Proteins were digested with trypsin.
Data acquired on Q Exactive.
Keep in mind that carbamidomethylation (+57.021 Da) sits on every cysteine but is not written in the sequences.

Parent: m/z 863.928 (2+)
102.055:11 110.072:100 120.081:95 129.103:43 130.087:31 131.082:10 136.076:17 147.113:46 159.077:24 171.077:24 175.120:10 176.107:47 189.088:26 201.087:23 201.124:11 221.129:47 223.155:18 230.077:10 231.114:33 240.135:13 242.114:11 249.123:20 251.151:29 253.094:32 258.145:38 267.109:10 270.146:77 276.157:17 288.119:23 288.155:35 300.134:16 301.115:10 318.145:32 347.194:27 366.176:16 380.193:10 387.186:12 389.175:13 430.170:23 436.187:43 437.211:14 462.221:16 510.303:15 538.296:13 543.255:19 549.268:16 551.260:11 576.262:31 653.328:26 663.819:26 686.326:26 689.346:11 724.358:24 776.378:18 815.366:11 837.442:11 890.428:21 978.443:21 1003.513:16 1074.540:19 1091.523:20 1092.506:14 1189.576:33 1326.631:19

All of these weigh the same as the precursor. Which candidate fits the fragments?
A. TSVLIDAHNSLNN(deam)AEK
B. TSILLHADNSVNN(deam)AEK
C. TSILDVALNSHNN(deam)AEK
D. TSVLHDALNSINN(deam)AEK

Which one? D, TSVLHDALNSINN(deam)AEK.

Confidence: 95%
What each peak is: 102.055 [immonium E]; 110.072 [immonium H]; 129.103 [y1-H2O]; 130.087 [y1-NH3]; 147.113 [y1]; 171.077 [b2-H2O]; 189.088 [b2]; 201.087 [internal-AE]; 201.124 [internal-SI]; 223.155 [internal-LH-CO]; 230.077 [internal-NN(deam)]; 251.151 [internal-LH]; 253.094 [internal-HD]; 258.145 [y2-H2O]; 270.146 [b3-H2O]; 276.157 [y2]; 288.155 [b3]; 301.115 [internal-NN(deam)A]; 347.194 [y3]; 366.176 [internal-LHD]; 462.221 [y4]; 510.303 [a5]; 538.296 [b5]; 576.262 [y5]; 653.328 [b6]; 663.819 [y12²⁺]; 689.346 [y6]; 724.358 [b7]; 776.378 [y7]; 837.442 [b8]; 890.428 [y8]; 1003.513 [y9]; 1074.540 [y10]; 1189.576 [y11]; 1326.631 [y12]